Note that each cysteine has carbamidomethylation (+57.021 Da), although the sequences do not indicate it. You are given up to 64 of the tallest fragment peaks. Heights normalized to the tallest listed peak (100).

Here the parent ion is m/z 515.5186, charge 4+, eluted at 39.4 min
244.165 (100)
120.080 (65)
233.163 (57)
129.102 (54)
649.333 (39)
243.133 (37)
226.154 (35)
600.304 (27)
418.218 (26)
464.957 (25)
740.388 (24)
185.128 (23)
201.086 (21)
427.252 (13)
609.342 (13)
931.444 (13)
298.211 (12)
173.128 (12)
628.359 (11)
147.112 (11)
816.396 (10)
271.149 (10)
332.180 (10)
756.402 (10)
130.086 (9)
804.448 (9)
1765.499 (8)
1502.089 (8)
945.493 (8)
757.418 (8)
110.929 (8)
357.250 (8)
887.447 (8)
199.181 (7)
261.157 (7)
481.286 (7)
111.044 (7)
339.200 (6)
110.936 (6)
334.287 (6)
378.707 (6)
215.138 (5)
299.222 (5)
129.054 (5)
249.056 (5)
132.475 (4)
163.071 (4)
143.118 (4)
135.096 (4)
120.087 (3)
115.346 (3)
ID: LFNRPLQMKDDSQELPK
Confidence: 99%
Modified residues: none
Molecular formula: C90H147N25O28S
Theoretical neutral mass: 2058.0568 Da
Error: -5.6 ppm
Source protein: Ubiquitin-conjugating enzyme E2 U (UBE2U, Q5VVX9)
Precursor neutral mass: 2058.045 Da
Explained peaks: 120.080 = immonium F; 129.102 = y_1-H2O; 130.086 = y_1-NH3; 147.112 = y_1; 215.138 = internal-EL-CO; 226.154 = y_2-H2O; 233.163 = a_2; 243.133 = internal-EL; 244.165 = y_2; 261.157 = b_2; 271.149 = internal-NR; 339.200 = internal-PLQ; 357.250 = y_3; 418.218 = internal-FNR; 481.286 = internal-NRPL; 600.304 = y_15^3+; 628.359 = b_5; 649.333 = y_16^3+; 816.396 = y_7; 931.444 = y_8

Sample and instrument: The sample was taken from Homo sapiens. Protein digestion was performed with trypsin. Fragmentation method: HCD.